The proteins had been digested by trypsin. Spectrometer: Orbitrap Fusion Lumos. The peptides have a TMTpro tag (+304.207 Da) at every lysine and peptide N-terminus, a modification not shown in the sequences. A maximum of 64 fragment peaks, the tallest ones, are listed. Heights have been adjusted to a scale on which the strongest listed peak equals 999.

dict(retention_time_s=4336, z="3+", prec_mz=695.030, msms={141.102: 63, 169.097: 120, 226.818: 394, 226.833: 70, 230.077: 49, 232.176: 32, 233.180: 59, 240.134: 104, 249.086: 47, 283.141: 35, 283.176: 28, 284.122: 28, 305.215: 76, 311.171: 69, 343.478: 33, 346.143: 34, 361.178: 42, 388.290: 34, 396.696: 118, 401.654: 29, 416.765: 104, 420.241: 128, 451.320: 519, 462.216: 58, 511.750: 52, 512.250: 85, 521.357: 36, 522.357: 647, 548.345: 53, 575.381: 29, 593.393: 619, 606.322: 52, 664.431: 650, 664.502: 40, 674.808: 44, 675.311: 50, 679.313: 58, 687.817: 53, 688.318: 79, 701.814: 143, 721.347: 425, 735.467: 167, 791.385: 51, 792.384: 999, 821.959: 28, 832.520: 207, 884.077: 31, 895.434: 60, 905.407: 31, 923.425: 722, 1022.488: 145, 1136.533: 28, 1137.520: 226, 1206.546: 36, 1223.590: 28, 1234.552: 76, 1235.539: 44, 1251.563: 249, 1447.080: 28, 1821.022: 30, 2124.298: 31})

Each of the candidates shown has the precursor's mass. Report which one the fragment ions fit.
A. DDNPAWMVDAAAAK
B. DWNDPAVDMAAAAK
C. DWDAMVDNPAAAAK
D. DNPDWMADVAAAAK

C
Match counts for b and y ions: 6 for A, 7 for B, 15 for C and 6 for D.

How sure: 99%
Identified fragments: {"y1 +K": 451.32, "y2 +A": 522.36, "y3 +A": 593.39, "y4 +A": 664.43, "y5 +A": 735.47, "y6 +P": 832.52, "y6 2+": 416.77, "b1 +D": 420.24, "b2 +W": 606.32, "b3 +D": 721.35, "b4 +A": 792.38, "b5 +M": 923.43, "b6 +V": 1022.49, "b7 +D": 1137.52, "b8 +N": 1251.56, "y3-H2O": 575.38, "b5-H2O": 905.41, "a5": 895.43, "int(PA-CO)": 141.10, "int(PA)": 169.10, "int(DN)": 230.08, "int(PAA)": 240.13, "int(NPA)": 283.14, "int(PAAA)": 311.17, "int(MVD)": 346.14, "intact tag": 305.22}